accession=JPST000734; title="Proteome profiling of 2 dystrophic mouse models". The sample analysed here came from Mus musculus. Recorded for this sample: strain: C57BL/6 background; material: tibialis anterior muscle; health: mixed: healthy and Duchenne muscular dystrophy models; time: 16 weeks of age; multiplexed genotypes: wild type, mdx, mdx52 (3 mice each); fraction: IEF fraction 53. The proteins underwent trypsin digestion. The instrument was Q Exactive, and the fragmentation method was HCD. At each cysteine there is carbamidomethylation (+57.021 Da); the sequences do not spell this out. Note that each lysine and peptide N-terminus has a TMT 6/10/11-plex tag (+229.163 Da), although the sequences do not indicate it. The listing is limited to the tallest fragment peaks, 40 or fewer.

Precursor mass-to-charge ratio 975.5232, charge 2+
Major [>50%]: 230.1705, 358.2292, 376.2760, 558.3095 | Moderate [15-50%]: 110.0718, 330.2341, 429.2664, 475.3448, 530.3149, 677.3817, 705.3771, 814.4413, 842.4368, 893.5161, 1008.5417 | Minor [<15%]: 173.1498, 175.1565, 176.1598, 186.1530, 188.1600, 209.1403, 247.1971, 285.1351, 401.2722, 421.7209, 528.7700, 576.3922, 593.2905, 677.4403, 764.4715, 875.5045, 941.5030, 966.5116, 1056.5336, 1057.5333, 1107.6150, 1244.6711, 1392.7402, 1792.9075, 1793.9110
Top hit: QAEFHVDESTTVK selected as M+1
Assignment confidence: 90%
Mods: only the fixed ones; Formula: C80[13C]8H139N19[15N]2O28; Neutral mass: 1949.032 Da (M+1 peak); Stretches of unproven order: none
Assignments: y1 at 376.2760 | y2 at 475.3448 | y3 at 576.3922 | y4 at 677.4403 | y5 at 764.4715 | y6 at 893.5161 | y7 at 1008.5417 | y8 at 1107.6150 | y9 at 1244.6711 | b1 at 358.2292 | b2 at 429.2664 | b3 at 558.3095 | b4 at 705.3771 | b5 at 842.4368 | b6 at 941.5030 | b7 at 1056.5336 | b7^2+ at 528.7700 | b8^2+ at 593.2905 | y6-H2O at 875.5045 | a1 at 330.2341 | a2 at 401.2722 | a3 at 530.3149 | a4 at 677.3817 | a5 at 814.4413 | precursor-NH3^2+ at 966.5116 | int(FH) at 285.1351 | immonium H at 110.0718 | tag ion at 230.1705 | b7 M+1 at 1057.5333